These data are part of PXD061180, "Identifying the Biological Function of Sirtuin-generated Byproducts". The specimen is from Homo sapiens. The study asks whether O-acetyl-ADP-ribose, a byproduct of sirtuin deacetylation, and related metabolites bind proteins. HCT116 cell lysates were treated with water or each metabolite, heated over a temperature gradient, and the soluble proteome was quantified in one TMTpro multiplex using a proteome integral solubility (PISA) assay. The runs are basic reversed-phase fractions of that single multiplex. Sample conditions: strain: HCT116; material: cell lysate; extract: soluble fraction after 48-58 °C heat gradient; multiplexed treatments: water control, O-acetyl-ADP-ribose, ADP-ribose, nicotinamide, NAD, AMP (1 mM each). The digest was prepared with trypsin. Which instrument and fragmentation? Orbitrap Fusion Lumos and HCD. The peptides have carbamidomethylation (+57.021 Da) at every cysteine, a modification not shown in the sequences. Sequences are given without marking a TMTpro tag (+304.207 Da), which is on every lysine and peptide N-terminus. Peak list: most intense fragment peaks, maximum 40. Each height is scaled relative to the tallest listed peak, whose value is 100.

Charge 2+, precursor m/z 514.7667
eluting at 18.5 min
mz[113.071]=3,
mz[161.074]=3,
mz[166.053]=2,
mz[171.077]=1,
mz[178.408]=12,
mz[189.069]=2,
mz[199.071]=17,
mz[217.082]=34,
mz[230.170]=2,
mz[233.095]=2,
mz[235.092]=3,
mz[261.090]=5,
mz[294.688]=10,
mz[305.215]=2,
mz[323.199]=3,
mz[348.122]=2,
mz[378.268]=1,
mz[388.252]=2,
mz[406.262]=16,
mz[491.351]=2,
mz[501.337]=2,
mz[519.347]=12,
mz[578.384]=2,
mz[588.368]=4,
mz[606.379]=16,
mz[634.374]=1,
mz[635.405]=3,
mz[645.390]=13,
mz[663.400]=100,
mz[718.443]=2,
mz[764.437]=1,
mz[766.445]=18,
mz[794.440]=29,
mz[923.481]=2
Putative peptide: TLSGMES
Estimated probability: 0.99
PTMs: only the fixed ones; Elemental formula: C36[13C]7H74N8[15N]2O16S; Monoisotopic mass: 1027.5181 Da; Explained intensity: 83%; Backbone bonds with an ion: 6 of 6; Source protein: T-complex protein 1 subunit delta (CCT4, P50991); Residues: 442-448; Neutral mass: 1027.519 Da
Peaks accounted for: 161.07 = int(GM-CO), 189.07 = int(GM), 217.08 = y2-H2O+, 233.10 = int(ME-CO), 235.09 = y2+, 261.09 = int(ME), 305.22 = intact tag, 348.12 = y3-H2O+, 378.27 = a1+, 406.26 = b1+, 491.35 = a2+, 501.34 = b2-H2O+, 519.35 = b2+, 578.38 = a3+, 588.37 = b3-H2O+, 606.38 = b3+, 635.41 = a4+, 645.39 = b4-H2O+, 663.40 = b4+, 766.45 = a5+, 794.44 = b5+, 923.48 = b6+